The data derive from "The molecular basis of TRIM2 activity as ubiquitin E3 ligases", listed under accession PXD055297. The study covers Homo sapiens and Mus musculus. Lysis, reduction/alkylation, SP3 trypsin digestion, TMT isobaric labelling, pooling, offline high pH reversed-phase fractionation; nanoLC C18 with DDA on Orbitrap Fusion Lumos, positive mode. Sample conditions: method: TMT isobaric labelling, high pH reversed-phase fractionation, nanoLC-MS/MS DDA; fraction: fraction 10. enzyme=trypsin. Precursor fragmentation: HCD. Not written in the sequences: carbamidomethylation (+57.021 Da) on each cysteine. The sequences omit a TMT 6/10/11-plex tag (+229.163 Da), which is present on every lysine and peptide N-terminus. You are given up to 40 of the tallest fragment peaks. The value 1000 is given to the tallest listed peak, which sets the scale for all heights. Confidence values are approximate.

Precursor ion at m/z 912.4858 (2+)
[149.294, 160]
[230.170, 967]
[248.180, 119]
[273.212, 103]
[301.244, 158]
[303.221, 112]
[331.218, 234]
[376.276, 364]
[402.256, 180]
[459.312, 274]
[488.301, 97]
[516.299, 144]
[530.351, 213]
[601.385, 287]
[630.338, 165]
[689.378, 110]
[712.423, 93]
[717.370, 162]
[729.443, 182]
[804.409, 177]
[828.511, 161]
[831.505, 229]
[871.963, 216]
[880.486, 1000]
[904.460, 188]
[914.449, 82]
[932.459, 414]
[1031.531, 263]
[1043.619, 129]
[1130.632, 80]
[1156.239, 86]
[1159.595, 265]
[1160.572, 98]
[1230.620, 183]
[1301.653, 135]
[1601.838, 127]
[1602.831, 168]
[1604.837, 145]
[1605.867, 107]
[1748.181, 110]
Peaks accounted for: 376.276 y1 +K, 331.218 b1 +T, 402.256 b2 +A, 516.299 b3 +N, 630.338 b4 +N, 717.370 b5 +S, 804.409 b6 +S, 932.459 b7 +Q, 1031.531 b8 +V, 1159.595 b9 +Q, 1230.620 b10 +A, 1301.653 b11 +A, 459.312 y2-CH4SO, 530.351 y3-CH4SO, 601.385 y4-CH4SO, 729.443 y5-CH4SO, 828.511 y6-CH4SO, 1130.632 y9-CH4SO, 914.449 b7-H2O, 303.221 a1, 488.301 a3, 689.378 a5, 880.486 parent-CH4SO 2+, 230.170 intact tag
Candidate peptides:
1) TANNSSQVQAAM(+15.99)K [very strong, 99%]
Modified residues: oxidation on M12 | Elemental formula: C69[13C]8H132N20[15N]2O26S | Monoisotopic mass: 1822.9613 Da | Matched intensity: 74% | Backbone bonds with an ion: 12 of 12 | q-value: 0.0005 | Precursor neutral mass: 1822.957 Da | Specificity: one end was not made by the enzyme